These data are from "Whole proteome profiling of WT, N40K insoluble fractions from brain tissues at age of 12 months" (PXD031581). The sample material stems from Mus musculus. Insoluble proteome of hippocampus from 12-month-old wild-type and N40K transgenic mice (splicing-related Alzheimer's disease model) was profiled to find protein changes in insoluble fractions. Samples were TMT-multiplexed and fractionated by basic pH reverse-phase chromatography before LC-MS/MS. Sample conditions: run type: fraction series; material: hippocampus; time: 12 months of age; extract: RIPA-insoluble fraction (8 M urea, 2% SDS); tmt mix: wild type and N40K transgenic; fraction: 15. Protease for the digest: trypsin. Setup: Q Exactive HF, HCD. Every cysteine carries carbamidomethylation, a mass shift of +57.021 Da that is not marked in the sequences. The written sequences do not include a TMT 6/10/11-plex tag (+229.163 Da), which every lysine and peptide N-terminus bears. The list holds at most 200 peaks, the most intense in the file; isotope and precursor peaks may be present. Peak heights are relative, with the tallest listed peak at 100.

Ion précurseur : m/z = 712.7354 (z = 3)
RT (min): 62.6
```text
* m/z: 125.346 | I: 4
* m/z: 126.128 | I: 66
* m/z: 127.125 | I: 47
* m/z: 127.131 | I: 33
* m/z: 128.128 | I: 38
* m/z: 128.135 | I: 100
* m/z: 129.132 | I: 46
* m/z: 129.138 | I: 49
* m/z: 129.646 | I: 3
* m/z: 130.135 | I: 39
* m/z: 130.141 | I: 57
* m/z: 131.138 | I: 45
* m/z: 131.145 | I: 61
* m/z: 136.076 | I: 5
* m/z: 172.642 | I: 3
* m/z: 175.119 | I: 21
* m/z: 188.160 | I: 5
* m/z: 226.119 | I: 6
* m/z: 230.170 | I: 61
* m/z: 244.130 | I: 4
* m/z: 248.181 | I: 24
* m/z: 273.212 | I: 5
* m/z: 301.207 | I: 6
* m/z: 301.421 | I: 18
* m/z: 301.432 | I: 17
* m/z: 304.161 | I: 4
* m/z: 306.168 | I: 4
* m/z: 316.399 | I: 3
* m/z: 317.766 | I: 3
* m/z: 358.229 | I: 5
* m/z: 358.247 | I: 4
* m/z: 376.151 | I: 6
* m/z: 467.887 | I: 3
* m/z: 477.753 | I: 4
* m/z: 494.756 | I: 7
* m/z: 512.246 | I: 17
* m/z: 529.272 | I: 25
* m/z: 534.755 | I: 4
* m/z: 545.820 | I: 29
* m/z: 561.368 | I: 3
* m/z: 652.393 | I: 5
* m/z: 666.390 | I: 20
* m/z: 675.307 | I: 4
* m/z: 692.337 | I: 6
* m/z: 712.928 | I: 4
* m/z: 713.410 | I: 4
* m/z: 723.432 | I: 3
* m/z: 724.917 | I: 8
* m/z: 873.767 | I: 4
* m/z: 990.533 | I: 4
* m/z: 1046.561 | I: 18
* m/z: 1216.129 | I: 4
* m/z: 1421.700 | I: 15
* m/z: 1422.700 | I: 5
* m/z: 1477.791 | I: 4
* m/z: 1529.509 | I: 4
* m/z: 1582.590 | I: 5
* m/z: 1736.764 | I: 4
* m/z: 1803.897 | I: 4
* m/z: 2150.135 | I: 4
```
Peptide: AGKPYDLQIYPQER
Match confidence: 99%
Theoretical neutral mass: 2135.1781 Da | Error: +2.9 ppm | Share of listed intensity explained: 83% | Cleavages seen: 9 of 13 | From protein: Dipeptidyl peptidase 8 (Dpp8, Q80YA7) | Residues: 845-858 | Protein's organism: Mus musculus | Observed mass: 2135.184 Da | Residues the ladder does not order: P4-D6, L7-Q8, P11-Q12
Marked peaks: 128.135 is reporter ion, 126.128 is reporter ion, 131.145 is reporter ion, 230.170 is cleaved tag, 130.141 is reporter ion, 129.138 is reporter ion, 127.125 is reporter ion, 129.132 is reporter ion, 131.138 is reporter ion, 130.135 is reporter ion, 128.128 is reporter ion, 127.131 is reporter ion, 545.820 is b6++, 529.272 is y4, 175.119 is y1, 666.390 is b8++, 1046.561 is y8, 512.246 is y4-NH3, 1421.700 is y11, 301.207 is b1, 692.337 is y5, 226.119 is internal PQ, 376.151 is internal PYD, 358.229 is b2, 273.212 is a1, 1422.700 is y11 iso1, 136.076 is Imm-Y, 358.247 is b3++, 675.307 is y5-NH3, 304.161 is y2